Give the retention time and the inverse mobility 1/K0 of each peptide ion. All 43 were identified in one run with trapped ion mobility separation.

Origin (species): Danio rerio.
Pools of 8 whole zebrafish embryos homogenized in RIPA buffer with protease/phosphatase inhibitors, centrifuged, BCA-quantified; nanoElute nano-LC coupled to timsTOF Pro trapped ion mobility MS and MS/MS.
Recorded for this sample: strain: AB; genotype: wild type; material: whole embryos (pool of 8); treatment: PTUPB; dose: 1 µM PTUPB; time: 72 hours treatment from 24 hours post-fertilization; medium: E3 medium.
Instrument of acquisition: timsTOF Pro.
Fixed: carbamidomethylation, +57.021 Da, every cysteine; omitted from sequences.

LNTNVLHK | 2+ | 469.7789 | 24.3 min | 0.792
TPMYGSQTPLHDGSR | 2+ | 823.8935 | 26.7 min | 1.030
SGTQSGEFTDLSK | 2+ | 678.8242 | 28.1 min | 0.926
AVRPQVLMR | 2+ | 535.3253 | 27.8 min | 0.870
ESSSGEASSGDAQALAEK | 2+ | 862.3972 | 23.1 min | 1.041
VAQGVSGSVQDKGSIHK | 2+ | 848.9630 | 20.9 min | 1.102
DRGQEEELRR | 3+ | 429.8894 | 62.9 min | 0.711
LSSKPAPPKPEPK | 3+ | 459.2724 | 20.0 min | 0.846
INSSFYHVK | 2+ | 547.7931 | 27.1 min | 0.856
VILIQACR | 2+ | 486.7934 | 32.9 min | 0.805
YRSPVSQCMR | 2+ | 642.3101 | 23.7 min | 0.894
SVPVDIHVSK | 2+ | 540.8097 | 29.1 min | 0.863
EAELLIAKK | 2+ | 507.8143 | 28.0 min | 0.817
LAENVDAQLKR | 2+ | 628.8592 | 25.9 min | 0.932
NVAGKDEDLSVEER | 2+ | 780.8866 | 24.4 min | 1.007
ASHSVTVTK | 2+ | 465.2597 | 16.3 min | 0.786
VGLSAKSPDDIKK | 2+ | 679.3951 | 23.5 min | 0.972
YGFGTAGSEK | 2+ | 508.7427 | 24.8 min | 0.807
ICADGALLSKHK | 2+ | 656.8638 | 25.3 min | 0.995
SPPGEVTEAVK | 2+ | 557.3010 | 25.2 min | 0.817
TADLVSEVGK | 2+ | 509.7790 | 29.3 min | 0.802
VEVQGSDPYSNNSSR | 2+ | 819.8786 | 23.4 min | 0.986
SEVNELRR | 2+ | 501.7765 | 20.1 min | 0.803
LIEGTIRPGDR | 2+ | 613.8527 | 26.4 min | 0.909
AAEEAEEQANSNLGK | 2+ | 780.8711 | 21.8 min | 0.975
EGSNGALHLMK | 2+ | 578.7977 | 27.5 min | 0.904
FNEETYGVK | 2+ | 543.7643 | 26.5 min | 0.838
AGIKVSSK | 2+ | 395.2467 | 17.1 min | 0.723
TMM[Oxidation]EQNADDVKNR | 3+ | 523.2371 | 18.9 min | 0.784
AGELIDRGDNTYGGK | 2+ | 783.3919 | 25.0 min | 1.015
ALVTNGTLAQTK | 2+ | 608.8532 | 28.5 min | 0.901
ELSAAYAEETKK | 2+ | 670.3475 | 23.7 min | 0.966
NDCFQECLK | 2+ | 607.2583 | 28.1 min | 0.877
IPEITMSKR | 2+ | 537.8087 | 28.7 min | 0.861
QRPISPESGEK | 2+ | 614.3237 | 18.6 min | 0.863
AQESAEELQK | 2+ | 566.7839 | 19.8 min | 0.846
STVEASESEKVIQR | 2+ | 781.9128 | 24.6 min | 1.054
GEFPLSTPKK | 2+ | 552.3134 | 28.6 min | 0.832
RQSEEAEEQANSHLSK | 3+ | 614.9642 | 19.4 min | 0.877
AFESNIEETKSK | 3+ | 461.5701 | 23.2 min | 0.733
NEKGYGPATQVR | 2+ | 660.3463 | 21.3 min | 0.904
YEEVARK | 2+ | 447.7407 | 15.9 min | 0.764
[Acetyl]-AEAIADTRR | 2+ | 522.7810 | 26.2 min | 0.839